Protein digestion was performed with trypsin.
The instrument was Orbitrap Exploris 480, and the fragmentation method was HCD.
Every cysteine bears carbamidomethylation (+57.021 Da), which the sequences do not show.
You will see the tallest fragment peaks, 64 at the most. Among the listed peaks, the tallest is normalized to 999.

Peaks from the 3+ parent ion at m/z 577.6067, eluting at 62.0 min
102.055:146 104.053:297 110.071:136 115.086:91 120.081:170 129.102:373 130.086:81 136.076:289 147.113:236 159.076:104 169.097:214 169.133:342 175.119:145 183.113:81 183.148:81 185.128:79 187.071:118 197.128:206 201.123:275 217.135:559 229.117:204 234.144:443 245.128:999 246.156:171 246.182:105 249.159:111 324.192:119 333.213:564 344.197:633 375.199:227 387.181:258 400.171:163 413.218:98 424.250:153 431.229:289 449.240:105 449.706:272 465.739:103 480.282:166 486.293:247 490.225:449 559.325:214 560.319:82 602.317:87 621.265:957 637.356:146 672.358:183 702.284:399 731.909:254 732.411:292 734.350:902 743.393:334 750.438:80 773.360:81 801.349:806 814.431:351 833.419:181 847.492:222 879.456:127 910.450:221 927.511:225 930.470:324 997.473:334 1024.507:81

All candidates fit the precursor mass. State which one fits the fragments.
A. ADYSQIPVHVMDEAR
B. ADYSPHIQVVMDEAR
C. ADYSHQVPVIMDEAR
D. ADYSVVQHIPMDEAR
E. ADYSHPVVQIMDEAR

Answer C: ADYSHQVPVIMDEAR.

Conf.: fairly confident
Fragment annotation: 102.055 = imm E; 104.053 = imm M; 110.071 = imm H; 136.076 = imm Y; 159.076 = a2; 175.119 = y1; 187.071 = b2; 246.156 = y2; 344.197 = VIM internal; 375.199 = y3; 449.706 = b8++; 465.739 = y8++; 490.225 = y4; 621.265 = y5; 702.284 = b6; 734.350 = y6; 773.360 = a7; 801.349 = b7; 833.419 = y7; 930.470 = y8; 997.473 = b9
Probable second peptide in the scan: EVLAAADPELK (2+, m/z 578.32): 147.113 = y1; 229.117 = b2; 486.293 = y4; 672.358 = y6; 743.393 = y7; 814.431 = y8; 927.511 = y9